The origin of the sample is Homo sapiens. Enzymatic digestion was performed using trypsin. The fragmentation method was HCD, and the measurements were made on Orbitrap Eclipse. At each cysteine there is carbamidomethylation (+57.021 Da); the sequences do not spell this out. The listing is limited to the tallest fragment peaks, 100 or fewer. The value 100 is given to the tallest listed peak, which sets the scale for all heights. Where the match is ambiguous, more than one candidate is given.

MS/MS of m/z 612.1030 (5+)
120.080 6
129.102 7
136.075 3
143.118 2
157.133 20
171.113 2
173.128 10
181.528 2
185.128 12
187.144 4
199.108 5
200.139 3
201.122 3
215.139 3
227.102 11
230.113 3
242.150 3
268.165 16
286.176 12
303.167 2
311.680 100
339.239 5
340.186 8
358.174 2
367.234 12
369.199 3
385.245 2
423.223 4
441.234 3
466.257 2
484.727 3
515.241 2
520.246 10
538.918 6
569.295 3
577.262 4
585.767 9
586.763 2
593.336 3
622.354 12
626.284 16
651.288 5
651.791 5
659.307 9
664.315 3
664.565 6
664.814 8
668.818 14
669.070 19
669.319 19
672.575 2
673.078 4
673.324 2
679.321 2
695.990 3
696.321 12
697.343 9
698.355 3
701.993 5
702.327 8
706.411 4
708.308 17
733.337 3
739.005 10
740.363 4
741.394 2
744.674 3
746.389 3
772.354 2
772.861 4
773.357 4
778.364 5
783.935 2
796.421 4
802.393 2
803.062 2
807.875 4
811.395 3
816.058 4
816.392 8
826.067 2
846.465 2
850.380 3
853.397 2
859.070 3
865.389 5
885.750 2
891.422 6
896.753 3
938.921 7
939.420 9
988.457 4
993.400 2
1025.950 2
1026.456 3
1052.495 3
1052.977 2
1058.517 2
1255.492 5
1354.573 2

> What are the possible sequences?
#1 ALTVPELTQQVFDAKNMMAACDPRHGR (confidence 0.99)

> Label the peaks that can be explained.
369.20 y3; 622.35 y5; 311.68 y5(2+); 484.73 y8(2+); 520.25 y9(2+); 585.77 y10(2+); 651.29 y11(2+); 708.31 y12(2+); 772.35 y13(2+); 515.24 y13(3+); 807.88 y14(2+); 538.92 y14(3+); 865.39 y15(2+); 577.26 y15(3+); 938.92 y16(2+); 626.28 y16(3+); 988.46 y17(2+); 659.31 y17(3+); 1052.50 y18(2+); 701.99 y18(3+); 744.67 y19(3+); 778.36 y20(3+); 816.06 y21(3+); 859.07 y22(3+); 891.42 y23(3+); 185.13 b2; 286.18 b3; 385.25 b4; 303.17 y5-17(2+); 268.17 b3-18; 367.23 b4-18; 706.41 b7-18; 157.13 a2; 173.13 int. TV-28; 187.14 int. LT-28; 199.11 int. PE-28; 200.14 int. AK; 201.12 int. TV; 215.14 int. LT; 227.10 int. PE; 230.11 int. TQ; 340.19 int. PEL; 358.17 int. TQQ; 441.23 int. PELT; 569.30 int. PELTQ; 120.08 imm F; 651.79 y11(2+) 13C; 702.33 y18(3+) 13C; 772.86 y13(2+) 13C; 773.36 y13(2+) 13C2; 816.39 y21(3+) 13C; 939.42 y16(2+) 13C